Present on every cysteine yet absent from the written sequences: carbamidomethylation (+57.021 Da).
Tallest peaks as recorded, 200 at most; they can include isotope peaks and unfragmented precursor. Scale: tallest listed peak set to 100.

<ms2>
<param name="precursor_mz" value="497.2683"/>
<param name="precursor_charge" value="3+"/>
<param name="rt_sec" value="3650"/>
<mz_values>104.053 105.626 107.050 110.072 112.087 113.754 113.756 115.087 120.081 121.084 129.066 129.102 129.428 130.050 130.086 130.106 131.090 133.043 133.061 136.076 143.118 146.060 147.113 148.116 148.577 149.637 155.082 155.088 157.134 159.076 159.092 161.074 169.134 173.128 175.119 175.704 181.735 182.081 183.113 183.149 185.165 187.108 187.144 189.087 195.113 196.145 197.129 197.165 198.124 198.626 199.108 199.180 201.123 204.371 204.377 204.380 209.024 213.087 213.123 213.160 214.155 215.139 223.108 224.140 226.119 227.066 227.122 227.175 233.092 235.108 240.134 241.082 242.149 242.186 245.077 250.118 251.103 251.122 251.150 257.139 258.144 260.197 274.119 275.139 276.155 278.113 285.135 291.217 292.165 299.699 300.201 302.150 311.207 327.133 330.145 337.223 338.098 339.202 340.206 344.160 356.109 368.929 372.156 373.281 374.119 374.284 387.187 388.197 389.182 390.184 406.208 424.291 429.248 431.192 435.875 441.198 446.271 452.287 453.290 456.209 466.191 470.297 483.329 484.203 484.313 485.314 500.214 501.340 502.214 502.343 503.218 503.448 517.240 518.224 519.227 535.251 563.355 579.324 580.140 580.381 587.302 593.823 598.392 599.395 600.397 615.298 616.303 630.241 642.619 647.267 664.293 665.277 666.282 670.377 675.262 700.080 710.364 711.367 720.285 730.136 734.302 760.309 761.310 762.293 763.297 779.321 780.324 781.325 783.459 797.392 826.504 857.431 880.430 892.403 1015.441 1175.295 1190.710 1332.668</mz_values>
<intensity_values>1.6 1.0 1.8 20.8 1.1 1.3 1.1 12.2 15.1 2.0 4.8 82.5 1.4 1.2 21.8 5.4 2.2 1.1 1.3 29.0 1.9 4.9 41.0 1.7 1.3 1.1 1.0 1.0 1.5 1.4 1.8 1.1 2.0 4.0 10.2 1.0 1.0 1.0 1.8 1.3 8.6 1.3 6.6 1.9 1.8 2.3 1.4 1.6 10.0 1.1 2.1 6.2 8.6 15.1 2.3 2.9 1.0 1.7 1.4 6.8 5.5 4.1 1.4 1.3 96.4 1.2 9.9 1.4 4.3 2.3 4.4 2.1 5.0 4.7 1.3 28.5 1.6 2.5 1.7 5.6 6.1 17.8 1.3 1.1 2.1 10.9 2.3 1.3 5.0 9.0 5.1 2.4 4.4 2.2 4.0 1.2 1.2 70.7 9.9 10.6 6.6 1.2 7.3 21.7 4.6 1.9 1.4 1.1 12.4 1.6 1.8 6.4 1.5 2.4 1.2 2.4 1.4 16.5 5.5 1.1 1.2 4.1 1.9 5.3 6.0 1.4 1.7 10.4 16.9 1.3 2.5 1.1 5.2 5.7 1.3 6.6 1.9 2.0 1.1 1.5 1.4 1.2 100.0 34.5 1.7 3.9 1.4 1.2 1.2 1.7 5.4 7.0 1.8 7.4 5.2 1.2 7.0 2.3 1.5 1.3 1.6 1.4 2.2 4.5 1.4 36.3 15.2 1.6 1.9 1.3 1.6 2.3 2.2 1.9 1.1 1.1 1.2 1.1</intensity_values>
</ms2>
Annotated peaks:
* 147.113 = y1 +K
* 260.197 = y2 +L
* 373.281 = y3 +I
* 187.144 = y3++
* 501.340 = y4 +Q
* 598.392 = y5 +P
* 299.699 = y5++
* 826.504 = y7 +DI
* 278.113 = b2 +NY
* 406.208 = b3 +K
* 535.251 = b4 +E
* 664.293 = b5 +E
* 779.321 = b6 +D
* 892.403 = b7 +I
* 129.102 = y1-H2O
* 130.086 = y1-NH3
* 242.186 = y2-H2O
* 483.329 = y4-H2O
* 484.313 = y4-NH3
* 388.197 = b3-H2O
* 389.182 = b3-NH3
* 517.240 = b4-H2O
* 518.224 = b4-NH3
* 647.267 = b5-NH3
* 761.310 = b6-H2O
* 762.293 = b6-NH3
* 250.118 = a2
* 339.202 = int. IPQ
* 356.109 = int. EED-H2O
* 374.119 = int. EED
* 387.187 = int. KEE
* 452.287 = int. IPQI
* 502.214 = int. KEED
* 136.076 = imm(Y)
* 131.090 = y1-NH3 isotope
* 148.116 = y1 isotope
* 251.122 = a2 isotope
* 300.201 = y5++ isotope
* 340.206 = int. IPQ isotope
* 374.284 = y3 isotope
* 390.184 = b3-NH3 isotope
* 453.290 = int. IPQI isotope
* 485.314 = y4-NH3 isotope
* 502.343 = y4 isotope
* 503.218 = int. KEED isotope
* 519.227 = b4-NH3 isotope
* 599.395 = y5 isotope
* 600.397 = y5 2nd isotope
* 763.297 = b6-NH3 isotope
* 780.324 = b6 isotope
* 781.325 = b6 2nd isotope
Peptide call: NYKEEDIPQILK [99%]
Monoisotopic mass: 1488.7824 Da
Matched intensity: 58%
Bonds covered: 10 of 11
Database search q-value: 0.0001
Neutral mass: 1488.783 Da
Residues the ladder does not order: N1-Y2

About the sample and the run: Protein digestion was performed with trypsin. Instrument: Q Exactive.